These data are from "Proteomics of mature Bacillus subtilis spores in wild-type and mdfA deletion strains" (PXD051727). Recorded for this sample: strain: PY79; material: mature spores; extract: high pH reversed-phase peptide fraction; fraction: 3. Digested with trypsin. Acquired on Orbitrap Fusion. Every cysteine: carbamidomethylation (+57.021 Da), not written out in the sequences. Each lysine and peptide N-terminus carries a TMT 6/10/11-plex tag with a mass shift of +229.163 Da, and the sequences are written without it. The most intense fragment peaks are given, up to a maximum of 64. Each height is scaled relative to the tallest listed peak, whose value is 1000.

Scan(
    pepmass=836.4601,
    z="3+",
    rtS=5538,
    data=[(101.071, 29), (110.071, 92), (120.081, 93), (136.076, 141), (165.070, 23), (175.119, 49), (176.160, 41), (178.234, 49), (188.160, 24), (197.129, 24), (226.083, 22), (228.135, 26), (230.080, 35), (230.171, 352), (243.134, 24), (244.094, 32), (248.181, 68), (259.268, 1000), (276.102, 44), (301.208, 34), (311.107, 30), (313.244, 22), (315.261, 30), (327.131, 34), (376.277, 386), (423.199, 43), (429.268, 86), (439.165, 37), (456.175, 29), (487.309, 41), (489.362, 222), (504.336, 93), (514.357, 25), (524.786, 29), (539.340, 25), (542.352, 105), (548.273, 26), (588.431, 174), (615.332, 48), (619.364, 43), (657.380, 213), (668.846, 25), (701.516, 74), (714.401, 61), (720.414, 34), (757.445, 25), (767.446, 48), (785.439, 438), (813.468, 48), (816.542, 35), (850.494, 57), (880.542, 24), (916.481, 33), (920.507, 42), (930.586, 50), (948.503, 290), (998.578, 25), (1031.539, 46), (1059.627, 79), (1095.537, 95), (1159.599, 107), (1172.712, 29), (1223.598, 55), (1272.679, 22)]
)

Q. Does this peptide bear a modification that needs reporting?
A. Yes. On the peptide: oxidation on M7.

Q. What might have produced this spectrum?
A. AQLNQYM(+15.99)QLIENDIVLK
Match probability: 90%

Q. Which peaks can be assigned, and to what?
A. imm. Q at 101.071, imm. Y at 136.076, intact tag at 230.171, b1+ at 301.208, y1+ at 376.277, b2+ at 429.268, internal QYM(+15.99) at 439.165, y2+ at 489.362, a3+ at 514.357, b3+ at 542.352, y3+ at 588.431, y4+ at 701.516, y5+ at 816.542, y6+ at 930.586, y7+ at 1059.627, y8+ at 1172.712

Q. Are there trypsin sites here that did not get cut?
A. None present.

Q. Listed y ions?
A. y1, y2, y3, y4, y5, y6, y7 and y8.

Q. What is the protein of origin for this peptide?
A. NADH dehydrogenase (ahpF, P42974), residues 9 to 25.

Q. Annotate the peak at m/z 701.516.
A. The peak at m/z 701.516 comes from y4+, that is, the last 4 residues (IVLK), charge 1+.